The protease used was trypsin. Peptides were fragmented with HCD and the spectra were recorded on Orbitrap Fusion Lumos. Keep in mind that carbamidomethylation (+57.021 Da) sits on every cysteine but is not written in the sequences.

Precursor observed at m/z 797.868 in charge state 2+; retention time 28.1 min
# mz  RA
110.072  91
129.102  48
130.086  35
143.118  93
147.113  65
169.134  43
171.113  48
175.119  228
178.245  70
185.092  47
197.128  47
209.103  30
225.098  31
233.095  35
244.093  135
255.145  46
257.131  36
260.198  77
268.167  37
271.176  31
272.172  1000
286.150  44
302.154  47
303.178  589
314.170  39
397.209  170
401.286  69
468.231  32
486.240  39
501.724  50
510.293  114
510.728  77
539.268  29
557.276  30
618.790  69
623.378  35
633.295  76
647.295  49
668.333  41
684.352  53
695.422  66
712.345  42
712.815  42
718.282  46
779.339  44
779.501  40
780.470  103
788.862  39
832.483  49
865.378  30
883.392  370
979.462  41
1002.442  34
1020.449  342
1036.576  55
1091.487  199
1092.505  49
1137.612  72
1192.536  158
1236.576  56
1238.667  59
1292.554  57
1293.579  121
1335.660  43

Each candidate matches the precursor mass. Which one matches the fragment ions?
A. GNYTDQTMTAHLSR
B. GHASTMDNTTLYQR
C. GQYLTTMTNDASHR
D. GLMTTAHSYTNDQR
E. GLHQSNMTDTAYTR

Answer: D

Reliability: 0.99
Marked peaks: 110.072 is immonium H; 143.118 is a2; 171.113 is b2; 175.119 is y1; 209.103 is int AH; 225.098 is int HS; 233.095 is int MT; 244.093 is int DQ; 286.150 is y2-NH3; 302.154 is b3; 303.178 is y2; 486.240 is b5-H2O; 501.724 is y8-H2O++; 510.728 is y8++; 557.276 is b6-H2O; 633.295 is y5; 647.295 is y11++; 684.352 is a7; 712.345 is b7; 712.815 is y12++; 779.339 is y6-NH3; 788.862 is precursor-H2O++; 865.378 is y7-H2O; 883.392 is y7; 1002.442 is y8-H2O; 1020.449 is y8; 1091.487 is y9; 1192.536 is y10; 1292.554 is b12; 1293.579 is y11